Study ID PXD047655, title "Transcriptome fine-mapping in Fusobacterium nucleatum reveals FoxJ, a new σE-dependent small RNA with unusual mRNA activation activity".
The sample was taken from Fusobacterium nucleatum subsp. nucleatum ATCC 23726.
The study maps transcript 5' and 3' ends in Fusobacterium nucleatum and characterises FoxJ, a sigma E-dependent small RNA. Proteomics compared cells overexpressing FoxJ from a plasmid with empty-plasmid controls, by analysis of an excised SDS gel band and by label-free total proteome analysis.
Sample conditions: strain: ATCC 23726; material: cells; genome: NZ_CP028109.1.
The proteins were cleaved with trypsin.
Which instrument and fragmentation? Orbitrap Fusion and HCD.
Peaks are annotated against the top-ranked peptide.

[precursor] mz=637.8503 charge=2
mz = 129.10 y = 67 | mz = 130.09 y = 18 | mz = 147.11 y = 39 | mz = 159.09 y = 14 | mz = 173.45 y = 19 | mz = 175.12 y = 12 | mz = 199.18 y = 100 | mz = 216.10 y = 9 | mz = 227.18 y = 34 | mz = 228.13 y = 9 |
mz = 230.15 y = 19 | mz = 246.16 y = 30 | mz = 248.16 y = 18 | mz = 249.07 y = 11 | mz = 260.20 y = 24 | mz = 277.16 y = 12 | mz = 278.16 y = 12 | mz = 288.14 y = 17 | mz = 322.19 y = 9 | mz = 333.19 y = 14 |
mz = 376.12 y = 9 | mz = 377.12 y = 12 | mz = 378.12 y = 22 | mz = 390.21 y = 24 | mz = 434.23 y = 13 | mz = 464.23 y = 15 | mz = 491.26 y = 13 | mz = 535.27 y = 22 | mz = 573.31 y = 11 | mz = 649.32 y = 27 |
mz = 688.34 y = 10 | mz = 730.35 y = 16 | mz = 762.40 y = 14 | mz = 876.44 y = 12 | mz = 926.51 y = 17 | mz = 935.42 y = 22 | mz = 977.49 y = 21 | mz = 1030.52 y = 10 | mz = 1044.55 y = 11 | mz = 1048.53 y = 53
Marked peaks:
mz,ion
147.11,y1+
248.16,y2+
434.23,y4+
535.27,y5+
649.32,y6+
762.40,y7+
876.44,y8+
977.49,y9+
1048.53,y10+
227.18,b2+
129.10,y1-H2O+
130.09,y1-NH3+
230.15,y2-H2O+
1030.52,y10-H2O+
199.18,a2+
216.10,int. TN
228.13,int. NL
Top candidate: IIATNLNTGETK, 99%
PTMs: none; Calculated monoisotopic mass: 1273.6878 Da; Error: -1.4 ppm; Bond coverage: 9 of 11; Organism: Fusobacterium nucleatum; Precursor neutral mass: 1273.686 Da